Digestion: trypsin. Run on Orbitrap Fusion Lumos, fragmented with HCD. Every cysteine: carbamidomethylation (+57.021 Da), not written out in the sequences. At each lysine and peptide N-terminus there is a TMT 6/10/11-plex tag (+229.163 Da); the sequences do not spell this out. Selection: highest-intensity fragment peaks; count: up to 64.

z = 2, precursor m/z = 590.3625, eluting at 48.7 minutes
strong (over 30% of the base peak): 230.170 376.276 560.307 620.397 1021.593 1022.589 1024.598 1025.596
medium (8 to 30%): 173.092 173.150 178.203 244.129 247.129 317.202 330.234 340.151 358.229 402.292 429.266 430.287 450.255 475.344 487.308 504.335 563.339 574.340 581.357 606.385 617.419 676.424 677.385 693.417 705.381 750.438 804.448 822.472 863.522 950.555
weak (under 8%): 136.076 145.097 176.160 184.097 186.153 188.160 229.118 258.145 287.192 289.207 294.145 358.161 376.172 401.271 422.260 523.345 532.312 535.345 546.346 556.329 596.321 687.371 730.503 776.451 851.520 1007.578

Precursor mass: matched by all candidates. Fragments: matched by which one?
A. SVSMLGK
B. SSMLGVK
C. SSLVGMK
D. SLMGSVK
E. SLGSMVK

SLGSMVK, choice E.

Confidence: 99%
Identified fragments: 376.276 is y1 | 475.344 is y2 | 606.385 is y3 | 693.417 is y4 | 750.438 is y5 | 863.522 is y6 | 317.202 is b1 | 430.287 is b2 | 487.308 is b3 | 574.340 is b4 | 705.381 is b5 | 804.448 is b6 | 556.329 is b4-H2O | 687.371 is b5-H2O | 289.207 is a1 | 402.292 is a2 | 546.346 is a4 | 677.385 is a5 | 776.451 is a6 | 581.357 is precursor-H2O 2+ | 258.145 is int. LGS | 230.170 is cleaved tag